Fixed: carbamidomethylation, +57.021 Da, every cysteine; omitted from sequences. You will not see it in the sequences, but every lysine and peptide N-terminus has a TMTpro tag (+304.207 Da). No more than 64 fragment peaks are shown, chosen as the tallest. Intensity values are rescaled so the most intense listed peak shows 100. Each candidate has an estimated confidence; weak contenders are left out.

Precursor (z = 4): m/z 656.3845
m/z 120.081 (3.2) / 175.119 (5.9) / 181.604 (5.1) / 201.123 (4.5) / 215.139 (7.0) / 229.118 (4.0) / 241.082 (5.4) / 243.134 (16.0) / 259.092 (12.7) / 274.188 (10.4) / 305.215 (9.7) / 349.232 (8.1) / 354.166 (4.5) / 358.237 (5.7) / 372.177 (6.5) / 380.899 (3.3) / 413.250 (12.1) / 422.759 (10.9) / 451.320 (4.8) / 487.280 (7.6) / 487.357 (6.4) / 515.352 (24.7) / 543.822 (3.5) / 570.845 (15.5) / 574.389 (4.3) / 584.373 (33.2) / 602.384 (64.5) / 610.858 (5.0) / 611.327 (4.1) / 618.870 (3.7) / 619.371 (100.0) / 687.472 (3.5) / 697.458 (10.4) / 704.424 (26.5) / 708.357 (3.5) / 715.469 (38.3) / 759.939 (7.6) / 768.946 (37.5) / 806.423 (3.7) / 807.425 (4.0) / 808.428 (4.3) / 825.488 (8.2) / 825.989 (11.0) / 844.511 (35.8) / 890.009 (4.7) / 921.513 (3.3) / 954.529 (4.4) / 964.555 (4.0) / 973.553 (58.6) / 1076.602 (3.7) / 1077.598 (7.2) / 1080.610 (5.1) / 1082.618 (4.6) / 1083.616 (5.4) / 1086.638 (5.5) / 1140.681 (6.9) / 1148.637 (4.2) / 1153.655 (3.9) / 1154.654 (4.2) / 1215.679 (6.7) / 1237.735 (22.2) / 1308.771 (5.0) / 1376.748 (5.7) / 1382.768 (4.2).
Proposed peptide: PLSIEEIEVAPPKAHEVR
Conf.: very strong, 99%
Next best: none found
Precursor mass error: +1.9 ppm | Bonds covered: 13 of 17 | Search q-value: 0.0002 | Protein: Alcohol dehydrogenase class-3 (Adh5, P28474) | Protein positions: 19-36 | Measured neutral mass: 2621.509 Da | Residues the ladder does not order: P1-L2, P12-K13, A14-E16
Identified fragments: y1 175.119, int LS 201.123, int IE-CO 215.139, int EV 229.118, int EE-H2O 241.082, int IE 243.134, int EE 259.092, y2 274.188, tag ion 305.215, int IEE-H2O 354.166, int IEE 372.177, y7(3+) 380.899, y8(3+) 413.250, a2 487.357, b2 515.352, y7(2+) 570.845, a3 574.389, b3-H2O 584.373, b3 602.384, y8-NH3(2+) 610.858, y5 611.327, y8(2+) 619.371, a4 687.472, b4-H2O 697.458, y10(2+) 704.424, b4 715.469, y11-H2O(2+) 759.939, y11(2+) 768.946, y12(2+) 825.488, y12(2+) isotope 825.989, b5 844.511, y13(2+) 890.009, y14(2+) 954.529, int PPKAHE 964.555, b6 973.553, b7 1086.638, y7 1140.681, b8 1215.679, y8 1237.735, y9 1308.771

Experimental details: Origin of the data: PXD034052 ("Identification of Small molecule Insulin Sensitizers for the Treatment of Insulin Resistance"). Material from Mus musculus was analysed. The study develops a luminescence-based high-throughput assay for GLUT4 translocation and identifies a small-molecule insulin sensitizer that acts through Unc119 proteins, independently of PPAR. Proteomics samples were TMTpro 16-plex labelled, pooled and fractionated, so each run holds a mix of conditions. The digest was prepared with trypsin. The spectra come from Orbitrap Eclipse, and fragmentation was by HCD.